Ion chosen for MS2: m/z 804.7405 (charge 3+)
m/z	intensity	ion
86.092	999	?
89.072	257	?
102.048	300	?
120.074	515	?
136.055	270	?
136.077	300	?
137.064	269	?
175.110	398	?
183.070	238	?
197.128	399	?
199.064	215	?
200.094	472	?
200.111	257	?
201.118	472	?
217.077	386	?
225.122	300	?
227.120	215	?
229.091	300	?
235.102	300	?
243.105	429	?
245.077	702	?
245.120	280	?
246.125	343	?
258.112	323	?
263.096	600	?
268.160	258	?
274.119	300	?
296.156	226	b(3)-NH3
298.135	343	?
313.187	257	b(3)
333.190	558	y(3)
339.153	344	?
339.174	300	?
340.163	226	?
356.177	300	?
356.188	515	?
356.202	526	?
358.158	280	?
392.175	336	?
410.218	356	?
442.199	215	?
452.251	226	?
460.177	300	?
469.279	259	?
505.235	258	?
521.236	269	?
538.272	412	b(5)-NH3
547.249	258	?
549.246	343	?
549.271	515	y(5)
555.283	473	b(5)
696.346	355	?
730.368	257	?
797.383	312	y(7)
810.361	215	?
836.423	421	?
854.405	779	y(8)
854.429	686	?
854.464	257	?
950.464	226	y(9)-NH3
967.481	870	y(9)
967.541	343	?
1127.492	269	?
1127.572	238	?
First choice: AQINQIIFDELC[+57.0215]LGTFSEASR
Match confidence: 0.90
Calculated monoisotopic mass: 2411.1791 Da

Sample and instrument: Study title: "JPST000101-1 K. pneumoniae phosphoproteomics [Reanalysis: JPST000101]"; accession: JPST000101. The biological source of the sample is Klebsiella pneumoniae. Sample conditions: extract: phosphopeptide enrichment. Enzyme: trypsin. The measurements were made on TripleTOF 5600.